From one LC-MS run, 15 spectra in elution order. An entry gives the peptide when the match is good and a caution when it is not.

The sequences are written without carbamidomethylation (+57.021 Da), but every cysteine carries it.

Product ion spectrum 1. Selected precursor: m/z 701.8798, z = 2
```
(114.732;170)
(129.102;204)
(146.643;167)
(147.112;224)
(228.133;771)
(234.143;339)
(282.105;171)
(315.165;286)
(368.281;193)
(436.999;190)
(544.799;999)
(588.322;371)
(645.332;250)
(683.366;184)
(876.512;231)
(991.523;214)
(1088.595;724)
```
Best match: INSPN[Deamidated]SKVNTLSK, 0.95
Precursor mass error: -0.9 ppm
Matched intensity: 81%
Backbone bonds with an ion: 7 of 12
Residues whose order the peaks leave open: S6-L11
What each peak is: y1-H2O at 129.10, y1 at 147.11, b2 at 228.13, y2 at 234.14, b3 at 315.17, y10++ at 544.80, y11++ at 588.32, y12++ at 645.33, y8 at 876.51, y9 at 991.52, y10 at 1088.60

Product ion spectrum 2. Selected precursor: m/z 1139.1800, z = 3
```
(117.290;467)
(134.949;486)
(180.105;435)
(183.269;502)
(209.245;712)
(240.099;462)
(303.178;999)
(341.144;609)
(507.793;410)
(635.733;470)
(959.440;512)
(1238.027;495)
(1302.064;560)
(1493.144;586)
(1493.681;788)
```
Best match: EQTAPTGQGADIEADQGGEAADSQ[Deamidated]REEAIADQR, 0.25 or EQTAPTGQGADIEADQ[Deamidated]GGEAADSQREEAIADQR, 0.20 or something unlisted, 0.55
What each peak is (top candidate): b2-H2O at 240.10, y2 at 303.18, b3-H2O at 341.14, y23++ at 1238.03, y25++ at 1302.06, y29++ at 1493.68

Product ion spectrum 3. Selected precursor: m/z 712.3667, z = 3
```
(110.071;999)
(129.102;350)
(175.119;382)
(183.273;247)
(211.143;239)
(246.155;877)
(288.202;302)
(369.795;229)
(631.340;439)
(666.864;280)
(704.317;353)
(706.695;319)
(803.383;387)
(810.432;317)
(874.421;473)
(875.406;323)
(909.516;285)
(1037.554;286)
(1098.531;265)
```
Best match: [Acetyl]-LRGIEQAVQSHAVAEEEAR, 0.35 or something unlisted, 0.65
What each peak is: imm H at 110.07, y1 at 175.12, y2 at 246.16, b11++ at 631.34, b12++ at 666.86, y6 at 704.32, parent-NH3+++ at 706.70, y7 at 803.38, b7 at 810.43, y8 at 874.42, b8 at 909.52, b9 at 1037.55, y10 at 1098.53

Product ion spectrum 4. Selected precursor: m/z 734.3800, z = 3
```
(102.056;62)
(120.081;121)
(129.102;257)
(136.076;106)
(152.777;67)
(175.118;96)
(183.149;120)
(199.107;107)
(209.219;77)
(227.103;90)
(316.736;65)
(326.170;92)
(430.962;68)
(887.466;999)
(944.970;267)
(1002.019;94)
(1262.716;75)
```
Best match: TPLDPYSQEQREQLQVLR as its M+1 isotope, 0.60 or something unlisted, 0.40
What each peak is: imm E at 102.06, imm Y at 136.08, y1 at 175.12, b2 at 199.11, internal PLD at 326.17, y14++ at 887.47, y15++ at 944.97

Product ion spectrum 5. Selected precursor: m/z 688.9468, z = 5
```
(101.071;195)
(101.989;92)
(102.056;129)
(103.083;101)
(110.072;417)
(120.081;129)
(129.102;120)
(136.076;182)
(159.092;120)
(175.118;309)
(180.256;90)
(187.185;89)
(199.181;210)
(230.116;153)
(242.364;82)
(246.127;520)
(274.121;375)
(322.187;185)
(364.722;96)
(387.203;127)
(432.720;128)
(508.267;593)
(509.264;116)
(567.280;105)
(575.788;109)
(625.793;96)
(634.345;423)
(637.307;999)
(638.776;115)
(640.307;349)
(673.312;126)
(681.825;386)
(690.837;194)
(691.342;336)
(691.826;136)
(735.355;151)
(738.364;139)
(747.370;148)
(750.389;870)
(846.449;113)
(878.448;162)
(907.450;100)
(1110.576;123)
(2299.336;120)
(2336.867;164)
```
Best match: CIIKHPN[Deamidated]GTQETILLNHTFNETQIEWFR, 0.85 or something unlisted, 0.15
Precursor mass error: -0.2 ppm
Matched intensity: 70%
Backbone bonds with an ion: 13 of 27
Residues whose order the peaks leave open: C1-I2, K4-N7, G8-Q10, L14-T22
What each peak is: imm Q at 101.07, imm E at 102.06, imm H at 110.07, imm F at 120.08, imm W at 159.09, y1 at 175.12, a2 at 246.13, b2 at 274.12, y2 at 322.19, b3 at 387.20, b7++ at 432.72, y3 at 508.27, b10++ at 575.79, b5-H2O at 634.35, y4 at 637.31, b11++ at 640.31, b12-H2O++ at 681.83, b12++ at 690.84, b13-H2O++ at 738.36, b13++ at 747.37, y5 at 750.39, y6 at 878.45

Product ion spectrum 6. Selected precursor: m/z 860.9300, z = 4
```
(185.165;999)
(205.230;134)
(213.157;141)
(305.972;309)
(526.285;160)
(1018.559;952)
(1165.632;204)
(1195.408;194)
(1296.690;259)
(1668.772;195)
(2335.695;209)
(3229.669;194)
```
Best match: VIDELSSCHAVLSTQLADAMMFPITQFKER as its M+3 isotope, 0.55 or something unlisted, 0.45
What each peak is: a2 at 185.17, b2 at 213.16, y8 at 1018.56, y9 at 1165.63, y10 at 1296.69

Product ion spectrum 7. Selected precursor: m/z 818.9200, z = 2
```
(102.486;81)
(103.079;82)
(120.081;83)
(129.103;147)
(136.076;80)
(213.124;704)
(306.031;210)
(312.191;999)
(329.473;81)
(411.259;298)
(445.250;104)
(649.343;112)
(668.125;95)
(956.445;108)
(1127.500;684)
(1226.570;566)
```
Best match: [Acetyl]-IGVVVGNCFGFVGNR, 0.85 or something unlisted, 0.15
Precursor mass error: +3.8 ppm
Matched intensity: 83%
Backbone bonds with an ion: 7 of 14
Residues whose order the peaks leave open: I1-G2, G6-N7, C8-F9, G10-F11, V12-R15
What each peak is: imm F at 120.08, b2 at 213.12, b3 at 312.19, b4 at 411.26, y4 at 445.25, y6 at 649.34, y8 at 956.45, y10 at 1127.50, y11 at 1226.57

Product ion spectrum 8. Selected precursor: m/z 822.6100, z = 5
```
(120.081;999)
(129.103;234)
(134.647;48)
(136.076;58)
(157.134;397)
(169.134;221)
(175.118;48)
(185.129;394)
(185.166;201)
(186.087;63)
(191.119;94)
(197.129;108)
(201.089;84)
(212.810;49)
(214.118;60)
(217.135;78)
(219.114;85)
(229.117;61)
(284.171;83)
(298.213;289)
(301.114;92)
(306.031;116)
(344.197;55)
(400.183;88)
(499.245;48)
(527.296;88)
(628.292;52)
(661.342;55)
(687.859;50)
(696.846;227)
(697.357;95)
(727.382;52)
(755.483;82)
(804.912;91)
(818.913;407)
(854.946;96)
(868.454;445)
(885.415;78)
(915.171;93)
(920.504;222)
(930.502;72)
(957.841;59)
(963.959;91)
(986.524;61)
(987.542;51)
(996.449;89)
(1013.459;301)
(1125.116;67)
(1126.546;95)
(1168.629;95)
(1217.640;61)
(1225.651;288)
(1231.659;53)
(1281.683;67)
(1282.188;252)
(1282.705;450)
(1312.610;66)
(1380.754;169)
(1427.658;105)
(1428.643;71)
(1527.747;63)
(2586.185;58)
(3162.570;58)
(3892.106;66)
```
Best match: AIKEGDLSTKYDAPFVFAEVNADVVDWIQQDDGSVHK as its M+2 isotope, 0.70 or AIKEGDLSTKYDAPFVFAEVN[Deamidated]ADVVDWIQQDDGSVHK as its M+1 isotope, 0.20
What each peak is (top candidate): imm F at 120.08, y1-H2O at 129.10, imm Y at 136.08, a2 at 157.13, b2 at 185.13, internal NA at 186.09, internal FA-CO at 191.12, internal AE at 201.09, internal VN at 214.12, internal FA at 219.11, internal DL at 229.12, y2 at 284.17, internal NAD at 301.11, internal PFV at 344.20, internal VNAD at 400.18, y5 at 527.30, b12++ at 661.34, b13-H2O++ at 687.86, b13++ at 696.85, b15++ at 818.91, b16++ at 868.45, y8 at 885.42, y9-NH3 at 996.45, y9 at 1013.46, y10 at 1126.55, y11 at 1312.61, y12 at 1427.66

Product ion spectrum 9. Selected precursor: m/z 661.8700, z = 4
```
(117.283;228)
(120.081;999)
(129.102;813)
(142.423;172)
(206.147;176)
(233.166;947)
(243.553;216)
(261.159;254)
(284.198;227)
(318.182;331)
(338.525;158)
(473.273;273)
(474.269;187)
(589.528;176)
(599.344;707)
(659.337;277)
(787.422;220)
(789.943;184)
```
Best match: LFGLLVKDIEAMDPSILKGEPATGK as its M+2 isotope, 0.90
Matched intensity: 77%
Backbone bonds with an ion: 6 of 24
Residues whose order the peaks leave open: L1-F2, L4-D13, P14-L17, G19-E20, P21-K25
What each peak is: imm F at 120.08, y1-H2O at 129.10, a2 at 233.17, b2 at 261.16, internal GLL at 284.20, b3 at 318.18, y5 at 473.27, y12++ at 599.34, y7 at 659.34, y8 at 787.42

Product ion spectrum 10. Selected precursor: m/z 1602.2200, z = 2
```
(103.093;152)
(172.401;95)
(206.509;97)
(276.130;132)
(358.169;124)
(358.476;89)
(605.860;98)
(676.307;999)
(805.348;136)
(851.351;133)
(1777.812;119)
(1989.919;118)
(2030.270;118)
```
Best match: TQQFFDEMADPDLLEESSSLLEPSEMGR as its M+2 isotope, 0.60 or something unlisted, 0.40
What each peak is: b3 at 358.17, y6 at 676.31, y7 at 805.35

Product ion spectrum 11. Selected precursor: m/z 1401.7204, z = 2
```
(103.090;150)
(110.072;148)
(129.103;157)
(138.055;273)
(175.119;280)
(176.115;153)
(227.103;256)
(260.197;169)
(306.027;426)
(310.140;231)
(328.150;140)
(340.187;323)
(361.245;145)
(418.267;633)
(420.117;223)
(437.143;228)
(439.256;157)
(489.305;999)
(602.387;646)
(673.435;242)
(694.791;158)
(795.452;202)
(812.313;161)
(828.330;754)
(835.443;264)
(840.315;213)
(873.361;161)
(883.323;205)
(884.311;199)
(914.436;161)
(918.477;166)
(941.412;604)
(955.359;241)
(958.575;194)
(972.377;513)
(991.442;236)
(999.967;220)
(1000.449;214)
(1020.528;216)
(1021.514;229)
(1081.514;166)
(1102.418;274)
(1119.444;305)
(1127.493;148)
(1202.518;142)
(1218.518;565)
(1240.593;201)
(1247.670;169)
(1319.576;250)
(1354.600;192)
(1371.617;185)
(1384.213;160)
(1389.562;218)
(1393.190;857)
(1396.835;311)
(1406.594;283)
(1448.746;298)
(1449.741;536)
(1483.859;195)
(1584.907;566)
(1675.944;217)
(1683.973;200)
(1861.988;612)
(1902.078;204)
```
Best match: NDANPETHAFVTSPEIVTALAIAGTLK with a sodium ion in place of a proton (+21.982 Da) (unlocalised), 0.90
What each peak is: imm H at 110.07, y1-H2O at 129.10, internal PE at 227.10, y2 at 260.20, internal PET-H2O at 310.14, internal PET at 328.15, internal PEI at 340.19, y3 at 361.25, y4 at 418.27, b4-NH3 at 420.12, b4 at 437.14, internal PEIV at 439.26, y5 at 489.31, y6 at 602.39, y7 at 673.44, b13-H2O++ at 694.79, b8-H2O at 883.32, b8-NH3 at 884.31, b9-NH3 at 955.36, y10 at 958.58, b9 at 972.38, b19-H2O++ at 999.97, b19-NH3++ at 1000.45, b10-NH3 at 1102.42, b10 at 1119.44, b11 at 1218.52, b12 at 1319.58, b13-NH3 at 1389.56, parent-NH3++ at 1393.19, y14 at 1396.84, b13 at 1406.59, y15 at 1483.86, y16 at 1584.91, y17 at 1683.97, y19 at 1902.08

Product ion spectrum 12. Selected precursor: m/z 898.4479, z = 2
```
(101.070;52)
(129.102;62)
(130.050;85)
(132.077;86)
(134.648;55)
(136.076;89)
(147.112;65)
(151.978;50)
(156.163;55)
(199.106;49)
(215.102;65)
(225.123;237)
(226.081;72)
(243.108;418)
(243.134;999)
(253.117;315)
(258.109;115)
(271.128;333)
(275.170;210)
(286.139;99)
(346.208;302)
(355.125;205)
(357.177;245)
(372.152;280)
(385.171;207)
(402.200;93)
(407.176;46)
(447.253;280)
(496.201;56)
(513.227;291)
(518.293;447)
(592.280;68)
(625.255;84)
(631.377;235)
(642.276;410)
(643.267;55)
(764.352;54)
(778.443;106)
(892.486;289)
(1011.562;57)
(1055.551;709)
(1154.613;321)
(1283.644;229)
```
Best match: [Acetyl]-DINQEVYNFLATAGAK, 0.75 or something unlisted, 0.25
What each peak is: imm Q at 101.07, y1-H2O at 129.10, a1 at 130.05, imm Y at 136.08, y1 at 147.11, internal NQ at 243.11, a2 at 243.13, b2-H2O at 253.12, internal QE at 258.11, b2 at 271.13, y3 at 275.17, y4 at 346.21, a3 at 357.18, internal NQE at 372.15, b3 at 385.17, y5 at 447.25, b4-NH3 at 496.20, b4 at 513.23, y6 at 518.29, y7 at 631.38, b5 at 642.28, y8 at 778.44, y9 at 892.49, y10 at 1055.55, y11 at 1154.61, y12 at 1283.64

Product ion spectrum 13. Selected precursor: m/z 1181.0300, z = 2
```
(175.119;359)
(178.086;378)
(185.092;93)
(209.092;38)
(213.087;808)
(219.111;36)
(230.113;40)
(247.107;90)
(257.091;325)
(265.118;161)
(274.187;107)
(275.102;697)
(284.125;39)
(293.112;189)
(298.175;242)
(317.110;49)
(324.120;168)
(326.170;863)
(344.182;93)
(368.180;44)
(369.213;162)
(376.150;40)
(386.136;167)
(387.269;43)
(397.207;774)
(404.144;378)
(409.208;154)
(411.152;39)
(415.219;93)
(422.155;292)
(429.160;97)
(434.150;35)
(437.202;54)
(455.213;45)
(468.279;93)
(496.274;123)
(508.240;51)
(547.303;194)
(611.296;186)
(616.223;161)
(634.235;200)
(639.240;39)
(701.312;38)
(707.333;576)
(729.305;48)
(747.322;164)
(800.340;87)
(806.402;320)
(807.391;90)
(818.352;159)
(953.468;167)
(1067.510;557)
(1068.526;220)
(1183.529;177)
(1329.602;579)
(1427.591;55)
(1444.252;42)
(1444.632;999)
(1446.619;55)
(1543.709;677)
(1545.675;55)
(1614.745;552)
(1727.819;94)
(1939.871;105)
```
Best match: [Acetyl]-YSEPDLAVDFDNFVCCLVR, 0.80 or something unlisted, 0.20
What each peak is: y1 at 175.12, a1 at 178.09, internal PD-CO at 185.09, internal PD at 213.09, a2 at 265.12, y2 at 274.19, b2-H2O at 275.10, b2 at 293.11, internal PDL at 326.17, y3 at 387.27, internal PDLA at 397.21, b3-H2O at 404.14, b3 at 422.16, internal SEPD at 429.16, internal CCL at 434.15, internal EPDL at 455.21, internal PDLAV at 496.27, y4 at 547.30, b5-H2O at 616.22, b5 at 634.24, y5 at 707.33, b6-H2O at 729.31, b6 at 747.32, b7-H2O at 800.34, y6 at 806.40, b7 at 818.35, y7 at 953.47, y8 at 1067.51, y10 at 1329.60, y11-NH3 at 1427.59, y11 at 1444.63, y12 at 1543.71, y13 at 1614.75, y14 at 1727.82, y16 at 1939.87

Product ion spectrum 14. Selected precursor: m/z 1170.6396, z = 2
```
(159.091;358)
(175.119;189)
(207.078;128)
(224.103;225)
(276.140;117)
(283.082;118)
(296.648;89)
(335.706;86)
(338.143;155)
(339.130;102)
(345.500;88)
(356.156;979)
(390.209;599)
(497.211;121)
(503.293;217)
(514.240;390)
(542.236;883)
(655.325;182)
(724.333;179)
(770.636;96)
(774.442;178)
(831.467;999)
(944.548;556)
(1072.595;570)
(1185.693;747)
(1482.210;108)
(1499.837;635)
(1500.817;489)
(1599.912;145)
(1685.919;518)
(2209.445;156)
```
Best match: [Acetyl]-QANWLSVSNIIQLGGTIIGSAR, 0.90
Precursor mass error: +2.1 ppm
Matched intensity: 73%
Backbone bonds with an ion: 11 of 21
Residues whose order the peaks leave open: Q1-N3, S6-V7, S8-I10, I11-Q12, G15-I17, G19-A21
What each peak is: imm W at 159.09, y1 at 175.12, b2-H2O at 224.10, b3-H2O at 338.14, b3-NH3 at 339.13, b3 at 356.16, y4 at 390.21, y5 at 503.29, a4 at 514.24, b4 at 542.24, b5 at 655.33, b6-H2O at 724.33, y8 at 774.44, y9 at 831.47, y10 at 944.55, y12 at 1185.69, y15 at 1499.84

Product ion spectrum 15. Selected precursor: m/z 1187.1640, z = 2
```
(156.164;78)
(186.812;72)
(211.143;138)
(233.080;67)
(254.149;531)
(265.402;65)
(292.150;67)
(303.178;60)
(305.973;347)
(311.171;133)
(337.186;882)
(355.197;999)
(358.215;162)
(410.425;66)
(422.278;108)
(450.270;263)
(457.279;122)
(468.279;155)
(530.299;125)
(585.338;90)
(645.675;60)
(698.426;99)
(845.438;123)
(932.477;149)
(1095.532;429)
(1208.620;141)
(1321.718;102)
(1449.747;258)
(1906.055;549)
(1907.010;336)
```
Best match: [Delta:H(2)C(2)]-LNTIPLFVQLLYSSVENIQR, 0.90
Precursor mass error: +1.3 ppm
Matched intensity: 76%
Backbone bonds with an ion: 11 of 19
Residues whose order the peaks leave open: L1-N2, P5-V8, S14-E16, N17-I18, Q19-R20
What each peak is: internal IP at 211.14, b2 at 254.15, y2 at 303.18, b3-H2O at 337.19, b3 at 355.20, b4-H2O at 450.27, internal PLFV at 457.28, b4 at 468.28, y4 at 530.30, internal PLFVQ at 585.34, y7 at 845.44, y8 at 932.48, y9 at 1095.53, y10 at 1208.62, y11 at 1321.72, y12 at 1449.75, y16 at 1906.06

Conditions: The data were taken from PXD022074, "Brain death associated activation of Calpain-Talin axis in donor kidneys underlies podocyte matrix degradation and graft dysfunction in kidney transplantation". Source organism: Homo sapiens. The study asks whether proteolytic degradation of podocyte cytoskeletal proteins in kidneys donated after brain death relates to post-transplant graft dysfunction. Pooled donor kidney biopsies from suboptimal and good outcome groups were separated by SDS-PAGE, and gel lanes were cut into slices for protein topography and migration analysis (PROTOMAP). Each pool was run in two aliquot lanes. Experimental condition: run type: fraction series; material: kidney cortex biopsy, pooled; fraction: gel slice 09. enzyme=trypsin. Acquired on Q Exactive HF.